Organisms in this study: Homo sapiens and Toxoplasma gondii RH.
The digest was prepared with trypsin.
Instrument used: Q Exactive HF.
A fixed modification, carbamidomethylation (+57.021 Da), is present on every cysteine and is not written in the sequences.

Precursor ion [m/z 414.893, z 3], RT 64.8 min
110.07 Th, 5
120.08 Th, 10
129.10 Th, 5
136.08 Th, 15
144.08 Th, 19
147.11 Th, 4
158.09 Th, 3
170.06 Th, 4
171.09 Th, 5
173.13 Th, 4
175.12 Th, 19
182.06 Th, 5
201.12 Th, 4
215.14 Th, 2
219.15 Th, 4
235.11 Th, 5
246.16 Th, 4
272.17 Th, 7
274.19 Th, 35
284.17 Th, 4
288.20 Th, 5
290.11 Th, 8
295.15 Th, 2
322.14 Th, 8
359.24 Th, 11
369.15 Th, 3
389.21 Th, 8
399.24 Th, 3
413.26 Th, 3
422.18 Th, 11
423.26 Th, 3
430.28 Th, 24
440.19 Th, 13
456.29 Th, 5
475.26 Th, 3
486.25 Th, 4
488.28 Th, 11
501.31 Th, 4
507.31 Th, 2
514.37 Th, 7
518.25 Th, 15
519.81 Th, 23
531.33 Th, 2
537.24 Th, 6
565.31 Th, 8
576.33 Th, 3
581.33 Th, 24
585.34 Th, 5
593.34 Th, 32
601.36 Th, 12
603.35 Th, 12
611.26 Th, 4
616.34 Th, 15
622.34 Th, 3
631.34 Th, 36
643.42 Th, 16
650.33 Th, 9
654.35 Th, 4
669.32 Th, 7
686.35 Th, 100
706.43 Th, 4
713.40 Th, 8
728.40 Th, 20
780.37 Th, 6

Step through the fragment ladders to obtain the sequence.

The precursor has m/z 414.893 and charge 3+, which gives a neutral mass of 1241.657 Da.

Start at 19.018 (water plus a proton) and follow the y series from the C-terminus:
y1 175.12: +156.10 = R
y2 246.16: +71.04 = A
y3 359.24: +113.08 = L/I
y4 430.28: +71.04 = A
y5 593.34: +163.06 = Y
y6 706.43: +113.09 = L/I
From the end of the y ladder to the whole peptide (MH+): 536.23 = an unresolved gap

b series, read from the N-terminus, starting from a proton (1.007):
b(n) 369.15: +368.14 = an unresolved gap
b(n) 440.19: +71.04 = A
b(n) 537.24: +97.05 = P
b(n) 650.33: +113.09 = L/I

Putting the steps together: <368.14>APLYALAR. This is not a full sequence. Each L may be isoleucine.

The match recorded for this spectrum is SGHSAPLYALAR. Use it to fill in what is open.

368.14: SGHS, 368.144 by calculation
Peptide mass: 1241.652 Da (calculated).

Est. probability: 99%
Peak identities: 110.07 = imm. H, 136.08 = imm. Y, 158.09 = y1-NH3, 175.12 = y1, 246.16 = y2, 359.24 = y3, 369.15 = b4, 413.26 = y4-NH3, 422.18 = b5-H2O, 430.28 = y4, 440.19 = b5, 537.24 = b6, 593.34 = y5, 650.33 = b7, 706.43 = y6